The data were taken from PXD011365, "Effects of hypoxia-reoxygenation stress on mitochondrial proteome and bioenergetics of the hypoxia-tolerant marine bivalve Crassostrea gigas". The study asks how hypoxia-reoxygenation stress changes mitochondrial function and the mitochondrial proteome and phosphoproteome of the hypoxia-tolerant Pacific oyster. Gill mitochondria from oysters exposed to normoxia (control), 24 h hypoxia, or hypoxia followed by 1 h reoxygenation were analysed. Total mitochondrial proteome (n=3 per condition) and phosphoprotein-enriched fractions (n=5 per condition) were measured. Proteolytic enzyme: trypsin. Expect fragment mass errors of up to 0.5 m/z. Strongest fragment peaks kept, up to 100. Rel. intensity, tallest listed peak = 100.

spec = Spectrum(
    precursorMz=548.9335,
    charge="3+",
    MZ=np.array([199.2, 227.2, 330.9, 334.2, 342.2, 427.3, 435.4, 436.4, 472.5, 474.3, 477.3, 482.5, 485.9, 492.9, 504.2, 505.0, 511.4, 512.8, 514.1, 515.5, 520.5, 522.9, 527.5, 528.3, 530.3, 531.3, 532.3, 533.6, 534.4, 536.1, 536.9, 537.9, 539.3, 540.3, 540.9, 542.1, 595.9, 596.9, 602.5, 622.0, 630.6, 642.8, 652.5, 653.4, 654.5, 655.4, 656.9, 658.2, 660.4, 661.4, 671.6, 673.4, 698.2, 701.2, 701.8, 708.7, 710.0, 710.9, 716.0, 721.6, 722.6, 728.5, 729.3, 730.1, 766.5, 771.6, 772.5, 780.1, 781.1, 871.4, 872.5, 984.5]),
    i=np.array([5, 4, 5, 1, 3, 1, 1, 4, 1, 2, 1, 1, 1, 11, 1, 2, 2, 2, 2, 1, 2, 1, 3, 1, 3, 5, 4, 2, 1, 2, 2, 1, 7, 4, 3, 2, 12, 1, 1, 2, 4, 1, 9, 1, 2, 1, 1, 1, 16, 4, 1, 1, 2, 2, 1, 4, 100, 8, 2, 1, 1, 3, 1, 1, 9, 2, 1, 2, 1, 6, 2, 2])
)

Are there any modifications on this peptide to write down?
Modifications to report: none.

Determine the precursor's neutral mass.
Evaluating 3 × (m/z − 1.00728) gives 1643.779 Da.

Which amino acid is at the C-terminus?
K = lysine.

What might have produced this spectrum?
LLDINEDEYHAAGGK - 0.99

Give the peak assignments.
199.2 a2 | 227.2 b2 | 342.2 b3 | 511.4 y14+++ | 595.9 y11++ | 652.5 y12++ | 710.0 y13++ | 766.5 y14++

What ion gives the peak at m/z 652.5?
The ion observed at m/z 652.5 is y12++. It represents the last 12 residues (INEDEYHAAGGK), charge 2+.